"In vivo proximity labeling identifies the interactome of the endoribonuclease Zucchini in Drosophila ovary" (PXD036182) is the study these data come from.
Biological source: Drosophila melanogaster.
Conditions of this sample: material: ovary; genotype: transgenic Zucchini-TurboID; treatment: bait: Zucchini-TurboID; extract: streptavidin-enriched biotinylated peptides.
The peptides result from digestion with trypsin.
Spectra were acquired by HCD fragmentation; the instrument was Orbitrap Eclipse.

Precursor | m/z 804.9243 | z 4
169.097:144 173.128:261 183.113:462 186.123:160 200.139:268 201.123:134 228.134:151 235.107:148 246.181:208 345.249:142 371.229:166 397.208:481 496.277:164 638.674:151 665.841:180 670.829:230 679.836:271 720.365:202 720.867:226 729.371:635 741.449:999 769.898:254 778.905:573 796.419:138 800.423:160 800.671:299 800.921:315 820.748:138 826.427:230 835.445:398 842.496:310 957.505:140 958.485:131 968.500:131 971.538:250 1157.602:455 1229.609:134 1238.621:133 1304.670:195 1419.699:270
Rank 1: EGKPRKVC(cam)GC(cam)SVVVIKDFGEETPALDVVK
Probability correct: 0.90
Precursor mass error: -0.1 ppm | Backbone bonds with an ion: 12 of 28 | Protein match: Small ribosomal subunit protein eS12 (RpS12, P80455) | Location: 104-132 | Species: Drosophila melanogaster
Assignments:
- 169.10: int PA
- 173.13: y3++
- 186.12: int GK
- 246.18: y2
- 345.25: y3
- 371.23: y7++
- 397.21: int PALD
- 496.28: int PALDV
- 670.83: b12-H2O++
- 679.84: b12++
- 720.37: b13-H2O++
- 720.87: b13-H2O++ 13C
- 729.37: b13++
- 741.45: y7
- 769.90: b14-H2O++
- 778.91: b14++
- 800.42: p-H2O++++
- 800.67: p-NH3++++
- 800.92: p-NH3++++ 13C
- 835.45: b15++
- 842.50: y8
- 971.54: y9
- 1157.60: y11
- 1229.61: b22-H2O++
- 1238.62: b22++
- 1304.67: y12
- 1419.70: y13